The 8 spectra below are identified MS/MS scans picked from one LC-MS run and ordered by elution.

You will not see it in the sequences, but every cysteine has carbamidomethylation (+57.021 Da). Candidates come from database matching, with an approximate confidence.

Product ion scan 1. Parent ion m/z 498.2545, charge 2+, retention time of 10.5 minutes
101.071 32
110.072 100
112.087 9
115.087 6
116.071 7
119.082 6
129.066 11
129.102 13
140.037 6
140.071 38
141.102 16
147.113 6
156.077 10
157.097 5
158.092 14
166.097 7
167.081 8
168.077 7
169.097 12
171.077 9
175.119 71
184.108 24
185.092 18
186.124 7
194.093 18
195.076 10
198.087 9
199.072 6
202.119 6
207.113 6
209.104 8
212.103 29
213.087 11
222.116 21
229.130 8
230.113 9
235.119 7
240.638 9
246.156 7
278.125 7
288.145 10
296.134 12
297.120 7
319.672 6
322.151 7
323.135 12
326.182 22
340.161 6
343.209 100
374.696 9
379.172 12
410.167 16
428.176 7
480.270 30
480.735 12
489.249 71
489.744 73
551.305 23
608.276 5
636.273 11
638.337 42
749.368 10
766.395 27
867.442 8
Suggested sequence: QTQSAHPAR
Posterior probability: 99%
Peak labels: 110.072 -> imm H, 343.209 -> y_3, 489.744 -> p-NH3++, 175.119 -> y_1, 489.249 -> p-H2O++, 638.337 -> y_6, 101.071 -> a_1, 480.270 -> y_4, 212.103 -> b_2-H2O, 766.395 -> y_7, 551.305 -> y_5, 326.182 -> y_3-NH3, 141.102 -> internal-PA-CO, 158.092 -> y_1-NH3, 296.134 -> internal-SAH, 169.097 -> internal-PA, 636.273 -> b_6-NH3, 213.087 -> b_2-NH3, 749.368 -> y_7-NH3, 240.638 -> y_4++, 112.087 -> imm R-NH3, 230.113 -> b_2, 374.696 -> y_7-H2O++, 209.104 -> internal-AH, 229.130 -> y_2-NH3, 867.442 -> y_8, 428.176 -> b_4-NH3, 235.119 -> internal-HP, 278.125 -> internal-SAH-H2O, 246.156 -> y_2, 319.672 -> y_6++, 202.119 -> a_2, 340.161 -> b_3-H2O

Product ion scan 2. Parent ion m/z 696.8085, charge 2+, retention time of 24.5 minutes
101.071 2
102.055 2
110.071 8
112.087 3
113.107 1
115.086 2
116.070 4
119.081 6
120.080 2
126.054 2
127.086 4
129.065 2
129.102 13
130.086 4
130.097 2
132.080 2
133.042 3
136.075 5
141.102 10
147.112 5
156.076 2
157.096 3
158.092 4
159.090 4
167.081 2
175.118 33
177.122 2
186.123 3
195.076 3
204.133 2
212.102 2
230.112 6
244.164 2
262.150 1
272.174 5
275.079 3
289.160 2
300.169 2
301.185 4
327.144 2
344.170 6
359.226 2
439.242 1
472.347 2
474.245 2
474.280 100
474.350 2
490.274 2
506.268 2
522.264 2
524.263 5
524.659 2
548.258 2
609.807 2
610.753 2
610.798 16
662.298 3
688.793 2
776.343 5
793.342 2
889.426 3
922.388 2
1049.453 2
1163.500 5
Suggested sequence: TQNCINNCVNR
Posterior probability: 99%
Peak labels: 175.118 -> y_1, 230.112 -> b_2, 776.343 -> y_6, 1163.500 -> y_9, 158.092 -> y_1-NH3, 133.042 -> imm C(cam), 112.087 -> imm R-NH3, 662.298 -> y_5, 889.426 -> y_7, 1049.453 -> y_8, 289.160 -> y_2, 101.071 -> imm Q, 212.102 -> b_2-H2O, 548.258 -> y_4

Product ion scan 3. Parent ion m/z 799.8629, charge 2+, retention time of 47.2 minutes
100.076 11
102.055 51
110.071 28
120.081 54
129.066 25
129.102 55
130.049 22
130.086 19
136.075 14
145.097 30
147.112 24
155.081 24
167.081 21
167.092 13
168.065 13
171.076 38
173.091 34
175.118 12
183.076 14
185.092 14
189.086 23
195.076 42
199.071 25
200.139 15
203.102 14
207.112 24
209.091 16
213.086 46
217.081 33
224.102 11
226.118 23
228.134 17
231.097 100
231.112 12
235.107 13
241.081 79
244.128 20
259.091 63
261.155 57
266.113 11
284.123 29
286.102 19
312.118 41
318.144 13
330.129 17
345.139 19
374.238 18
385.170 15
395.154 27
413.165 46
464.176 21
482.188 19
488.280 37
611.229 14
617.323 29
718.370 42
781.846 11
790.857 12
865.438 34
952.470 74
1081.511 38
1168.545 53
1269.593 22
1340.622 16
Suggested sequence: EEATSESFTENLNK
Posterior probability: 99%
Peak labels: 231.097 -> a_2, 241.081 -> b_2-H2O, 952.470 -> y_8, 259.091 -> b_2, 261.155 -> y_2, 129.102 -> y_1-H2O, 120.081 -> imm F, 1168.545 -> y_10, 102.055 -> a_1, 413.165 -> b_4-H2O, 718.370 -> y_6, 312.118 -> b_3-H2O, 171.076 -> internal-TS-H2O, 1081.511 -> y_9, 488.280 -> y_4, 865.438 -> y_7, 173.091 -> internal-AT, 217.081 -> internal-SE, 145.097 -> internal-AT-CO, 617.323 -> y_5, 199.071 -> internal-SE-H2O, 147.112 -> y_1, 155.081 -> internal-AT-H2O, 207.112 -> internal-SF-CO, 189.086 -> internal-TS, 1269.593 -> y_11, 244.128 -> y_2-NH3, 130.086 -> y_1-NH3, 345.139 -> internal-TEN, 374.238 -> y_3, 228.134 -> internal-NL, 330.129 -> b_3, 1340.622 -> y_12, 200.139 -> internal-NL-CO, 235.107 -> internal-SF, 790.857 -> p-H2O++

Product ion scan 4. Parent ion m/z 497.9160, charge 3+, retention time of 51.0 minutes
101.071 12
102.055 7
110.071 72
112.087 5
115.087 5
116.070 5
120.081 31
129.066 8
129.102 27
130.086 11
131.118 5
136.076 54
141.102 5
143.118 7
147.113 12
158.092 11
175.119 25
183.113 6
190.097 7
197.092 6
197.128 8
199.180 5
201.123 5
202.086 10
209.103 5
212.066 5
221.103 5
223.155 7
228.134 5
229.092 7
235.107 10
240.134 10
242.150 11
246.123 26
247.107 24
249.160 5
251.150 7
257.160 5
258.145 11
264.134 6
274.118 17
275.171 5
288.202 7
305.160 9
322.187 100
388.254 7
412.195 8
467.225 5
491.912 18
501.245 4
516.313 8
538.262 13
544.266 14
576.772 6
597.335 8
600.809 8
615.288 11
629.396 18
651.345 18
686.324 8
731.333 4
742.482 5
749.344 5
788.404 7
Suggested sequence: QYINNAHLTDFR
Posterior probability: 99%
Peak labels: 322.187 -> y_2, 110.071 -> imm H, 136.076 -> imm Y, 120.081 -> imm F, 175.119 -> y_1, 651.345 -> y_5, 491.912 -> p-H2O+++, 274.118 -> b_2-H2O, 544.266 -> y_9++, 538.262 -> y_4, 101.071 -> a_1, 158.092 -> y_1-NH3, 615.288 -> b_5-H2O, 305.160 -> y_2-NH3, 686.324 -> b_6-H2O, 600.809 -> y_10++, 412.195 -> b_7-H2O++, 251.150 -> internal-HL, 788.404 -> y_6, 223.155 -> internal-HL-CO, 229.092 -> internal-NN, 264.134 -> a_2, 576.772 -> b_10-H2O++, 112.087 -> imm R-NH3, 467.225 -> internal-HLTD, 209.103 -> internal-AH, 228.134 -> internal-IN, 501.245 -> b_4-H2O

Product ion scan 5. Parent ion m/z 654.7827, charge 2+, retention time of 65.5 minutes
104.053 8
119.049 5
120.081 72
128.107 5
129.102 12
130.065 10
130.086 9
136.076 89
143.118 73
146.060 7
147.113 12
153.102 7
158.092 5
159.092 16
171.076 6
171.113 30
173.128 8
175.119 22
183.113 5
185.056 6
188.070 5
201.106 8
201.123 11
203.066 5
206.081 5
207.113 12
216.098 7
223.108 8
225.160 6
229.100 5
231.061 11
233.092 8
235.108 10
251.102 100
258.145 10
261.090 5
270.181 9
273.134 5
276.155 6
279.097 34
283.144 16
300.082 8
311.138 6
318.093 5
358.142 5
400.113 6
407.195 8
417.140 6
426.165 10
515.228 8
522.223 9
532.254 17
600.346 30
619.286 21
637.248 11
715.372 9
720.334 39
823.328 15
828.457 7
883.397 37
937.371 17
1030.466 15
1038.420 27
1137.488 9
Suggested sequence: DYFYTSPMER
Posterior probability: 99%
Peak labels: 251.102 -> a_2, 136.076 -> imm Y, 120.081 -> imm F, 720.334 -> y_6, 883.397 -> y_7, 279.097 -> b_2, 175.119 -> y_1, 619.286 -> y_5, 532.254 -> y_4, 283.144 -> internal-YF-CO, 1030.466 -> y_8, 426.165 -> b_3, 104.053 -> imm M, 515.228 -> y_4-NH3, 201.106 -> internal-PM-CO, 311.138 -> internal-YF, 229.100 -> internal-PM, 158.092 -> y_1-NH3, 261.090 -> b_2-H2O, 358.142 -> internal-PME
Apparently also in the isolation window: DDSYLDPTNIR (2+, m/z 654.81): 231.061 -> b_2, 318.093 -> b_3, 600.346 -> y_5, 715.372 -> y_6, 828.457 -> y_7

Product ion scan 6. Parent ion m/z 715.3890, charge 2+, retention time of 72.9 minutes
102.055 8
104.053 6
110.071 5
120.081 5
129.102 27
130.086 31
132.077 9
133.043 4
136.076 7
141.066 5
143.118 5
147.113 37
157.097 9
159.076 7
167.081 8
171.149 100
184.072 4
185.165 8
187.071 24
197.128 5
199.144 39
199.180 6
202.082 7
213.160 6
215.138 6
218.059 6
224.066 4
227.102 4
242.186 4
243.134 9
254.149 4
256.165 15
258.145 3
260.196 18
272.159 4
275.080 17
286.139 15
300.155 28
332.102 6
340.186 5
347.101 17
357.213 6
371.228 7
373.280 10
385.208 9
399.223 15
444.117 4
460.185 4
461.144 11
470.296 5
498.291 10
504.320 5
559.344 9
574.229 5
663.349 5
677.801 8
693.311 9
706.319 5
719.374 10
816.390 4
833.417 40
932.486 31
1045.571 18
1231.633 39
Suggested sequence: VVGELVNCGELLK
Posterior probability: 99%
Peak labels: 171.149 -> a_2, 833.417 -> y_7, 1231.633 -> y_11, 199.144 -> b_2, 147.113 -> y_1, 130.086 -> y_1-NH3, 932.486 -> y_8, 300.155 -> internal-GEL, 129.102 -> y_1-H2O, 187.071 -> internal-GE, 1045.571 -> y_9, 260.196 -> y_2, 347.101 -> internal-CGE, 275.080 -> internal-NC, 256.165 -> b_3, 399.223 -> internal-VGEL, 286.139 -> internal-VGE, 461.144 -> internal-NCGE, 373.280 -> y_3, 719.374 -> y_6, 498.291 -> b_5, 157.097 -> internal-VG, 385.208 -> b_4, 243.134 -> internal-EL, 559.344 -> y_5, 185.165 -> internal-LV-CO, 102.055 -> imm E, 159.076 -> internal-GE-CO, 357.213 -> a_4, 218.059 -> internal-CG, 215.138 -> internal-EL-CO, 213.160 -> internal-LV, 332.102 -> internal-NCG, 470.296 -> a_5, 460.185 -> internal-CGEL, 133.043 -> imm C(cam), 242.186 -> y_2-H2O, 816.390 -> y_7-NH3

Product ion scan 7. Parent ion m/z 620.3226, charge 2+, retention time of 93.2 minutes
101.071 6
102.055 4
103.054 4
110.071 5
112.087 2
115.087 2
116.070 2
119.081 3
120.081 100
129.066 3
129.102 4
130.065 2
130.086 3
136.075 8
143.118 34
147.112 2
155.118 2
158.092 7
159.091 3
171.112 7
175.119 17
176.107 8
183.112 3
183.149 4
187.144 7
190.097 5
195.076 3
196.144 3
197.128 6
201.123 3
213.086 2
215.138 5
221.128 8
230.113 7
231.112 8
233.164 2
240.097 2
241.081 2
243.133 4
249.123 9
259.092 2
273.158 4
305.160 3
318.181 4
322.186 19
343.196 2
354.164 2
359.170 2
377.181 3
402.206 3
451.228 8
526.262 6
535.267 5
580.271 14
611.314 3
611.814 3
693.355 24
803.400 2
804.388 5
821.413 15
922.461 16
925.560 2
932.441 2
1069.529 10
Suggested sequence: GIFTQLEEFR
Posterior probability: 99%
Peak labels: 120.081 -> imm F, 143.118 -> a_2, 693.355 -> y_5, 322.186 -> y_2, 175.119 -> y_1, 922.461 -> y_7, 821.413 -> y_6, 580.271 -> y_4, 1069.529 -> y_8, 249.123 -> internal-FT, 451.228 -> y_3, 221.128 -> internal-FT-CO, 231.112 -> internal-FT-H2O, 158.092 -> y_1-NH3, 230.113 -> internal-TQ, 171.112 -> b_2, 101.071 -> imm Q, 526.262 -> y_8-H2O++, 804.388 -> y_6-NH3, 215.138 -> internal-LE-CO, 535.267 -> y_8++, 318.181 -> b_3, 102.055 -> imm E, 243.133 -> internal-LE, 305.160 -> y_2-NH3, 611.814 -> p-H2O++ iso1, 611.314 -> p-H2O++, 377.181 -> internal-FTQ, 402.206 -> y_6-H2O++, 803.400 -> y_6-H2O, 343.196 -> internal-TQL, 112.087 -> imm R-NH3, 241.081 -> internal-EE-H2O, 359.170 -> internal-FTQ-H2O, 259.092 -> internal-EE

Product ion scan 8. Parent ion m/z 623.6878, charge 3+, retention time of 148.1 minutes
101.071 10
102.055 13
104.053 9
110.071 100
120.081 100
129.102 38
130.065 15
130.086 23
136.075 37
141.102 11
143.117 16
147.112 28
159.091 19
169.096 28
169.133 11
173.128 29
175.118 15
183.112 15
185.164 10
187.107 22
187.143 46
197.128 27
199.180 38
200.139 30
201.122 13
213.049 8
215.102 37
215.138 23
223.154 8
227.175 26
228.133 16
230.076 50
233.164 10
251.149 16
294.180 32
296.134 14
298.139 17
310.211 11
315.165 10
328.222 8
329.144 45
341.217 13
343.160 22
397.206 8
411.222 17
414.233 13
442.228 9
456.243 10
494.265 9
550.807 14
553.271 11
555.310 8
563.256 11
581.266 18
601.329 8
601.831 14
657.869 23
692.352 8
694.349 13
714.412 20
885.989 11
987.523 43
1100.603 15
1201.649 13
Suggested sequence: VDNLLLTLGDGTHLIFK
Posterior probability: 99%
Peak labels: 120.081 -> imm F, 110.071 -> imm H, 230.076 -> internal-DN, 187.143 -> internal-LT-CO, 329.144 -> b_3, 987.523 -> y_9, 129.102 -> y_1-H2O, 199.180 -> internal-LL-CO, 215.102 -> b_2, 294.180 -> y_2, 200.139 -> internal-NL-CO, 147.112 -> y_1, 197.128 -> internal-LT-H2O, 227.175 -> internal-LL, 215.138 -> internal-LT, 130.086 -> y_1-NH3, 657.869 -> y_12++, 187.107 -> a_2, 343.160 -> internal-DNL, 714.412 -> y_13++, 251.149 -> internal-HL, 228.133 -> internal-NL, 1100.603 -> y_10, 296.134 -> internal-GTH, 550.807 -> y_10++, 341.217 -> internal-NLL, 1201.649 -> y_11, 414.233 -> a_4, 310.211 -> internal-LLT-H2O, 456.243 -> internal-DNLL, 442.228 -> b_4, 494.265 -> y_9++, 601.329 -> y_11++, 223.154 -> internal-HL-CO, 328.222 -> internal-LLT, 555.310 -> b_5

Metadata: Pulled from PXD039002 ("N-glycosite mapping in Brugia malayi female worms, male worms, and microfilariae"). Taxon: Brugia malayi. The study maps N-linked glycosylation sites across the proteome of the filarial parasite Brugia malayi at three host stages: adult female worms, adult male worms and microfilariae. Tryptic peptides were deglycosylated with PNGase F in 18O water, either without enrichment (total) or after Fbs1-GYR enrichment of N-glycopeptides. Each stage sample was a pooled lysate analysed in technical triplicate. Sample details: material: microfilariae; time: microfilariae; treatment: PNGase F deglycosylation in 18O water; extract: total tryptic peptides (no enrichment). The peptides come from proteins digested with trypsin. Data were collected with HCD fragmentation on Q Exactive.